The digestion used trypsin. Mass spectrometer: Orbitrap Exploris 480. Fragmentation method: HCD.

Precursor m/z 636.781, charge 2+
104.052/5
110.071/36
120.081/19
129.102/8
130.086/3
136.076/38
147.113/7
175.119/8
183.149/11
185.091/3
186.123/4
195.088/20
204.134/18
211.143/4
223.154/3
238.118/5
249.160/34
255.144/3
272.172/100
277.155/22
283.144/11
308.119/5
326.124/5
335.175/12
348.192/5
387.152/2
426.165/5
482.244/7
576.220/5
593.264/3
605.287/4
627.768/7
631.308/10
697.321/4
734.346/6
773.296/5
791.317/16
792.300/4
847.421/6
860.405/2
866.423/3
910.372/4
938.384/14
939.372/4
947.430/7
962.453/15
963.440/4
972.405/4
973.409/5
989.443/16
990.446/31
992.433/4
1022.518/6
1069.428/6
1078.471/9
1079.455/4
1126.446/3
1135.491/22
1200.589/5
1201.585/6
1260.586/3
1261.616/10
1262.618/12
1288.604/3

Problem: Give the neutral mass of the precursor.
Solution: Using (m/z − 1.00728) × 2, the mass is 1271.547 Da.

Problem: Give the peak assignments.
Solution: 136.076 = Imm-Y, 110.071 = Imm-H, 1135.491 = y10, 195.088 = b2, 120.081 = Imm-F, 204.134 = y2, 791.317 = b7, 938.384 = b8, 335.175 = y3, 1078.471 = y9, 129.102 = y1-H2O, 627.768 = precursor-H2O 2+, 147.113 = y1, 947.430 = y8, 482.244 = y4, 1069.428 = b9, 308.119 = b3-H2O, 104.052 = Imm-M, 576.220 = b5, 186.123 = y2-H2O, 130.086 = y1-NH3, 1126.446 = b10, 860.405 = y7, 387.152 = b7-H2O 2+

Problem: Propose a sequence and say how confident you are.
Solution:
  HGMSYSQFMGK (0.99)

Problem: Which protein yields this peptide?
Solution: Large ribosomal subunit protein bL20 (rplT, F0RHF5, Cellulophaga lytica), residues 72 to 82.

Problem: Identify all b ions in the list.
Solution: b2, b5, b7, b8, b9 and b10.

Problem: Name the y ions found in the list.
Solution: y1, y2, y3, y4, y7, y8, y9 and y10.

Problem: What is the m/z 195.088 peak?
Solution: m/z 195.088 corresponds to b2, i.e. the first 2 residues (HG), charge 1+.